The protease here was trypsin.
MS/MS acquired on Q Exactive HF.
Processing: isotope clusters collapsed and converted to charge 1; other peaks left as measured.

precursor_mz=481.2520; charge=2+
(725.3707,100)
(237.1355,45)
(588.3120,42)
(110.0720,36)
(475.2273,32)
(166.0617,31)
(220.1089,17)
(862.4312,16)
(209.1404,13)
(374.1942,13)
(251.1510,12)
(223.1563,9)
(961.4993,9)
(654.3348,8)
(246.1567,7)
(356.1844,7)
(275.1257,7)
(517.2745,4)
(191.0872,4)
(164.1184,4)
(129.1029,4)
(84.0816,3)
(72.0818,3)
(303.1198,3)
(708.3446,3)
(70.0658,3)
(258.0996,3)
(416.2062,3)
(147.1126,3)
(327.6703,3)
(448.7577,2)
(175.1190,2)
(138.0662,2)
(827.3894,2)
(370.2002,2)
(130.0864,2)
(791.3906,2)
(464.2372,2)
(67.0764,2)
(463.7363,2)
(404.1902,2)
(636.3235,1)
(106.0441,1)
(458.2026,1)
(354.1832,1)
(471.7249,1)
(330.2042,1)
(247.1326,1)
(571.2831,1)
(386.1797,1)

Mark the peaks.
246.16 (y2 +RA), 475.23 (y5 +GGD), 588.31 (y6 +L), 725.37 (y7 +H), 862.43 (y8 +H), 237.14 (b2 +VH), 374.19 (b3 +H), 458.20 (y5-NH3), 571.28 (y6-NH3), 708.34 (y7-NH3), 354.18 (y7-H2O(2+)), 356.18 (b3-H2O), 209.14 (a2), 961.50 (p), 223.16 (internal HL-CO), 247.13 (internal HH-CO), 251.15 (internal HL), 275.13 (internal HH), 386.18 (internal GGDR), 72.08 (imm V), 110.07 (imm H)

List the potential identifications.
{"VHHLGGDRA": 0.99}

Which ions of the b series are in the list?
b2 and b3.

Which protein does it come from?
Pyruvate kinase (pyk1, A0ABY3YYB1), residues 467 to 475.

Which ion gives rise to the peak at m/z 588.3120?
Ion: y6. m/z: 588.3120. Corresponds to the last 6 residues (LGGDRA), charge 1+.

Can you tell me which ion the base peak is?
Peak m/z 725.3707 -> y7: the last 7 residues (HLGGDRA), charge 1+.